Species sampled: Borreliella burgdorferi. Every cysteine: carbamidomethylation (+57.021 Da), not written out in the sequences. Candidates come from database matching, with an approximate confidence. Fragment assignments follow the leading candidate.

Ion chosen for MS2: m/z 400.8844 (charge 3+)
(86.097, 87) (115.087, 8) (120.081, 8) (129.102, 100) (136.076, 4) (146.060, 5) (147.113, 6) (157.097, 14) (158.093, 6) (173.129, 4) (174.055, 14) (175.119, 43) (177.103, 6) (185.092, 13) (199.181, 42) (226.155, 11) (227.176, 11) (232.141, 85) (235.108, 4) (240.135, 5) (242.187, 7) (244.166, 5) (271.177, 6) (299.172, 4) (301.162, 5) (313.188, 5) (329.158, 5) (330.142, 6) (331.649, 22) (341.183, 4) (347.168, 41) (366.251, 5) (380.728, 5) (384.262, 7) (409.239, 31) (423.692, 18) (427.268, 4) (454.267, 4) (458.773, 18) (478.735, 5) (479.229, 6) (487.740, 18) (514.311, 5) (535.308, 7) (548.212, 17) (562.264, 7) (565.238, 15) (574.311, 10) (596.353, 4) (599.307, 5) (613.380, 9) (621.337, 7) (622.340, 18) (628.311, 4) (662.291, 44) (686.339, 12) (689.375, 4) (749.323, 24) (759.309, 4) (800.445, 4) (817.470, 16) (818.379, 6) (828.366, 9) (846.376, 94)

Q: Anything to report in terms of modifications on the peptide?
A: Yes, the peptide is modified: phosphorylation on Y4 and deamidation on N5.

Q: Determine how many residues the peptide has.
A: It has 9 residues.

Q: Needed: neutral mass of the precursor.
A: Applying (m/z − 1.00728) × 3 yields 1199.631 Da.

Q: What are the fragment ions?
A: 147.113 (y1), 846.376 (y6), 423.692 (y6^2), 242.187 (b2), 828.366 (b6), 129.102 (y1-18), 86.097 (immonium L/I), 136.076 (immonium Y)

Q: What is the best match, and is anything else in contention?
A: KLLY(+79.97)N(+0.98)DILK (85%) or KLLY(+79.97)NDILK at M+1 (10%)

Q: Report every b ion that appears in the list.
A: b2 and b6.

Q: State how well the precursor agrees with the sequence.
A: The expected m/z is 400.8807, making the error +9.2 ppm.